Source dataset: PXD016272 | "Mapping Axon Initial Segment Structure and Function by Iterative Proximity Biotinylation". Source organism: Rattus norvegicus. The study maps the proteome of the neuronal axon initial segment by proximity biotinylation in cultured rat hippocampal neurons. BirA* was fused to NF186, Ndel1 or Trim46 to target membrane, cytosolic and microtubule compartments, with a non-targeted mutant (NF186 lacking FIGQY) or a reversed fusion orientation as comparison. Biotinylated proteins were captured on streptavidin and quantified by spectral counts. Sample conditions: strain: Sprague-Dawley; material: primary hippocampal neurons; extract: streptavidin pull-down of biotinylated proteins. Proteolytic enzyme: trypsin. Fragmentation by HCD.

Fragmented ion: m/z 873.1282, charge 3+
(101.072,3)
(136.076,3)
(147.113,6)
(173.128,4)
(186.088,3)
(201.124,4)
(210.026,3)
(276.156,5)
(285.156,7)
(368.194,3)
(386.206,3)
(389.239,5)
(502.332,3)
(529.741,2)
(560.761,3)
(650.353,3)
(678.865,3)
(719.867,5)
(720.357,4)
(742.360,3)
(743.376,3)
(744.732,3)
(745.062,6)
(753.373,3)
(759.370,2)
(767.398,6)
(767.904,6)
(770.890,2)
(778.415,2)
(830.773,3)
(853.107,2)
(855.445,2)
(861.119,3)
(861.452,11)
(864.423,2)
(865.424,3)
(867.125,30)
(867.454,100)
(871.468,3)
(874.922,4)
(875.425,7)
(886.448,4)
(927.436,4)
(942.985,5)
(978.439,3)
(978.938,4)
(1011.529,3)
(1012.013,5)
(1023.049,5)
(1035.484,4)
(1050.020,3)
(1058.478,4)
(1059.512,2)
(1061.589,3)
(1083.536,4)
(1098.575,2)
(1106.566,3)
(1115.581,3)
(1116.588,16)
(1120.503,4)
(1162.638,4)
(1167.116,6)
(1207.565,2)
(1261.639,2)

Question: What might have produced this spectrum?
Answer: {"QGVTPLHLASQEGHTDMVTLLLEK": "firm"}

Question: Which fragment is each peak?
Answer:
m/z 101.07: a1
m/z 147.11: y1
m/z 173.13: int. VT-CO
m/z 186.09: b2
m/z 201.12: int. VT
m/z 276.16: y2
m/z 285.16: b3
m/z 368.19: b4-H2O
m/z 386.21: b4
m/z 389.24: y3
m/z 502.33: y4
m/z 650.35: y11²⁺
m/z 678.87: y12²⁺
m/z 719.87: b14-NH3²⁺
m/z 743.38: y13²⁺
m/z 778.42: y21³⁺
m/z 867.13: prec-H2O³⁺
m/z 867.45: prec-NH3³⁺
m/z 886.45: y16²⁺
m/z 942.99: y17²⁺
m/z 1011.53: y18²⁺
m/z 1050.02: b20-NH3²⁺
m/z 1061.59: y9
m/z 1106.57: b21-NH3²⁺
m/z 1115.58: b11-NH3
m/z 1116.59: y20²⁺
m/z 1162.64: y10
m/z 1167.12: y21²⁺
m/z 1261.64: b12